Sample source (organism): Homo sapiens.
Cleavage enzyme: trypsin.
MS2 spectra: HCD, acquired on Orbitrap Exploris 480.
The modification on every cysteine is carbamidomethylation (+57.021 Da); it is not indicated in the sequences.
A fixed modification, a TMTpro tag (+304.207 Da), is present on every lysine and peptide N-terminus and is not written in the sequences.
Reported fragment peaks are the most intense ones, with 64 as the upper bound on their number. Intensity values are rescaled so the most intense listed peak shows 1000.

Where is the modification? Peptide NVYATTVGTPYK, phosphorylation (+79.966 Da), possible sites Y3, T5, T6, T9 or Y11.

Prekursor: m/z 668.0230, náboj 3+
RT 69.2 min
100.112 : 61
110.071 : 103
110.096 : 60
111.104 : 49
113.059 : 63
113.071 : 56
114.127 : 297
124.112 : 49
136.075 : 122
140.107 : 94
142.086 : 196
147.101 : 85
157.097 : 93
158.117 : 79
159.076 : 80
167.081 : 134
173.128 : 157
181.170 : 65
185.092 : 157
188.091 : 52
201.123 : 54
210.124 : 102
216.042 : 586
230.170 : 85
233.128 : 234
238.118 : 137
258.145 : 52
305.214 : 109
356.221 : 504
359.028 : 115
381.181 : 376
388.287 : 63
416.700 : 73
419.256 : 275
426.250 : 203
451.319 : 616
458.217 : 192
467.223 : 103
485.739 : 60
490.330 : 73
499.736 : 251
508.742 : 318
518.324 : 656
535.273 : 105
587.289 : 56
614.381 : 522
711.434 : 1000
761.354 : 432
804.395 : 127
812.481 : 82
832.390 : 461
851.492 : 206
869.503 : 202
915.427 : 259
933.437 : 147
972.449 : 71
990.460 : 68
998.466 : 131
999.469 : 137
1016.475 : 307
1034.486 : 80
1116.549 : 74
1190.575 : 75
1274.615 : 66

On the basis of b3 at 761.354 and b4 at 832.390, the site that fits is Y3, not T5. b3 at 761.354, b4 at 832.390 and b5 at 933.437 can be matched with the modification on Y3, but not with it on T6. It is Y3, and not T9, that fits b3 at 761.354, b4 at 832.390 and y5 at 869.503. NVY[+79.9663]ATTVGTPYK, modified at Y3.

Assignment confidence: 0.99
Labelled peaks:
y3	711.434
b2	518.324
y1	451.319
Y(ph) immonium	216.042
y2	614.381
y3²⁺	356.221
b4	832.390
b3	761.354
b6-H2O	1016.475
b1	419.256
b5-H2O	915.427
y5-H2O	851.492
y5-H2O²⁺	426.250
y5	869.503
TV-CO internal	173.128
b5	933.437
a4	804.395
Y immonium	136.075
cleaved tag	305.214
VG internal	157.097
y4	812.481
GT internal	159.076
b6	1034.486
b8	1190.575
a2	490.330
TV internal	201.123
TVG internal	258.145